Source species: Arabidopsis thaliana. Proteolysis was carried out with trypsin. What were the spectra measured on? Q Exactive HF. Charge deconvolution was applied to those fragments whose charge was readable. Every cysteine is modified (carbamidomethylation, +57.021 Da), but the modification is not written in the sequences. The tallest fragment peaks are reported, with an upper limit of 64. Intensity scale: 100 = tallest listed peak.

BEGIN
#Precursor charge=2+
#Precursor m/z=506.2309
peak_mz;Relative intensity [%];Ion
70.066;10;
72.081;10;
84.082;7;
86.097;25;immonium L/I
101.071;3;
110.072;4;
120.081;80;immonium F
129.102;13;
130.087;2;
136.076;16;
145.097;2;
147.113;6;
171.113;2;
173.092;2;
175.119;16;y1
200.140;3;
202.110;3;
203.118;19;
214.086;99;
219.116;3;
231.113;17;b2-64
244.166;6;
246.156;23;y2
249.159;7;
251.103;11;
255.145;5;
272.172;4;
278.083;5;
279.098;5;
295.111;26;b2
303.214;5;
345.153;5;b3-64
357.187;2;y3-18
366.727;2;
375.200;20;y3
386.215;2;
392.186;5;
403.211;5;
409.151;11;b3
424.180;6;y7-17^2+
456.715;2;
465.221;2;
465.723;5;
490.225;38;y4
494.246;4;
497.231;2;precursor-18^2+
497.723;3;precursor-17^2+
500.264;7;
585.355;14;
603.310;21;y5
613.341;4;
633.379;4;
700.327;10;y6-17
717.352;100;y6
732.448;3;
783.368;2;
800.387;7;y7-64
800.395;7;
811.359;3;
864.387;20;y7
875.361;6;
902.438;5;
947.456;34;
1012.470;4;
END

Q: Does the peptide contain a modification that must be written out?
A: Yes, list oxidation on M2.

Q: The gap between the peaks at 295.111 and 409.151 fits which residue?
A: The two peaks differ by 114.040; this matches asparagine (N), residue mass 114.043.

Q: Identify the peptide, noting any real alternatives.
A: FM(+15.99)NIDEAR, firm

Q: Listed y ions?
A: y1, y2, y3, y4, y5, y6 and y7.

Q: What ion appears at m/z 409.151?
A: mz=409.151; ion=b3; description=the first 3 residues (FMN), charge 1+